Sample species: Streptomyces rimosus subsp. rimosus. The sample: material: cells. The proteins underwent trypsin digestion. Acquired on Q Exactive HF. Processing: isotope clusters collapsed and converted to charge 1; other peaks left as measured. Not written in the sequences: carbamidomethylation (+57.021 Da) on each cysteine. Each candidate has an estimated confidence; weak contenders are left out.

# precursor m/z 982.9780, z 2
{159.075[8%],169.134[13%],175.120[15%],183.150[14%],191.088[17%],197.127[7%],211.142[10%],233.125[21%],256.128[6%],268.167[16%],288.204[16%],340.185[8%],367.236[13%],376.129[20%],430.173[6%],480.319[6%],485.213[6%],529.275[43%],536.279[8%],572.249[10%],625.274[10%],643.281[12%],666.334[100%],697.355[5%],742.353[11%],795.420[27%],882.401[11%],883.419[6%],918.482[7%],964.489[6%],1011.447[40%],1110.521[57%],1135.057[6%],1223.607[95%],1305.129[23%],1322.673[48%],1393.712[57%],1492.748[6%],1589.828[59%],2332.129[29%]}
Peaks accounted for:
mz,ion
175.120,y(1)
529.275,y(4)
666.334,y(5)
882.401,y(7)
1011.447,y(8)
1110.521,y(9)
1223.607,y(10)
1322.673,y(11)
1393.712,y(12)
697.355,y(12)++
1589.828,y(14)
795.420,y(14)++
159.075,b(2)
376.129,b(4)
572.249,b(6)
643.281,b(7)
742.353,b(8)
625.274,b(7)-H2O
169.134,internal PV-CO
197.127,internal PV
268.167,internal PVA
367.236,internal PVAV
480.319,internal PVAVL
Best hit: SAGCPVAVLVETDHPQER (prob. 99%)
Modified residues: only the fixed ones
Chemical formula: C82H133N25O29S
Calculated mass: 1963.9422 Da
Matched intensity: 78%
Backbone bonds with an ion: 11 of 17
Source protein: ATP-binding protein (SRIMR7_26310, A0ABY3Z830)
Organism: Streptomyces rimosus
Precursor neutral mass: 1963.941 Da
Order not fixed by the main ion series: S1-A2, G3-C4, P5-V6, T12-D13, P15-E17